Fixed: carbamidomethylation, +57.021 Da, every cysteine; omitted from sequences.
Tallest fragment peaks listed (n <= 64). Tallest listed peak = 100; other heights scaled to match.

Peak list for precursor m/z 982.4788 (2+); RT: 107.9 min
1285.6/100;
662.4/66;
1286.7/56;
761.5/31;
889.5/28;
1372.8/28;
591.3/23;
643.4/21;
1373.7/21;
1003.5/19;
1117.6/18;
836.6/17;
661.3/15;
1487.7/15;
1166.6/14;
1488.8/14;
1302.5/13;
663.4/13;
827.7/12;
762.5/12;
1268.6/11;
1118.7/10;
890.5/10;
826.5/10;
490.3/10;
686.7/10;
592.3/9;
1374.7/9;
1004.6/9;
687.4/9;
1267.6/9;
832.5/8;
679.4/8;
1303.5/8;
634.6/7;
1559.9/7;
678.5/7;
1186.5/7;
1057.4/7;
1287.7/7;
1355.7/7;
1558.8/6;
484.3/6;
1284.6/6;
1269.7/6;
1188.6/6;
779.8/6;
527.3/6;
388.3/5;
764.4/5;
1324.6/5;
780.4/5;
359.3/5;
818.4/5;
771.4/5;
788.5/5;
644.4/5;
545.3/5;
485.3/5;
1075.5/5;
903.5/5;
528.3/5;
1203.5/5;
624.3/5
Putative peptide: EYLADSPANNGAVATMAIR
Confidence: near certain
Other possibilities: none
Modifications: none
Chemical formula: C83H134N24O29S
Precursor mass error: -2.0 ppm
Matched intensity: 79%
From protein: Uncharacterized protein (B9G79_00800, A0A1Z3N400)
Protein's organism: Bdellovibrio bacteriovorus
Observed mass: 1962.943 Da
Order not shown by the fragments: E1-Y2, A17-R19
Fragment matches: 1285.6 = y(13), 662.4 = y(6), 1286.7 = y(13) 13C, 761.5 = y(7), 889.5 = y(9), 1372.8 = y(14), 591.3 = y(5), 643.4 = y(13)++, 1003.5 = y(10), 1117.6 = y(11), 836.6 = y(17)++, 661.3 = b(6)-H2O, 1487.7 = y(15), 1488.8 = y(15) 13C, 1302.5 = b(13), 663.4 = y(6) 13C, 827.7 = y(17)-H2O++, 762.5 = y(7) 13C, 1268.6 = y(13)-NH3, 1118.7 = y(11) 13C, 890.5 = y(9) 13C, 490.3 = y(4), 592.3 = b(5), 1004.6 = y(10) 13C, 1267.6 = y(13)-H2O, 832.5 = y(8), 679.4 = b(6), 1303.5 = b(13) 13C, 1559.9 = y(16) 13C, 1186.5 = b(12)-NH3, 1057.4 = b(10)-H2O, 1558.8 = y(16), 1284.6 = b(13)-H2O, 1269.7 = y(13)-NH3 13C, 1188.6 = y(12), 779.8 = y(16)++, 388.3 = b(3)-H2O, 359.3 = y(3), 1075.5 = b(10), 1203.5 = b(12)

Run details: Protein digestion was performed with trypsin. Ion dissociation was performed by CID. Expect fragment mass errors of up to 0.5 m/z.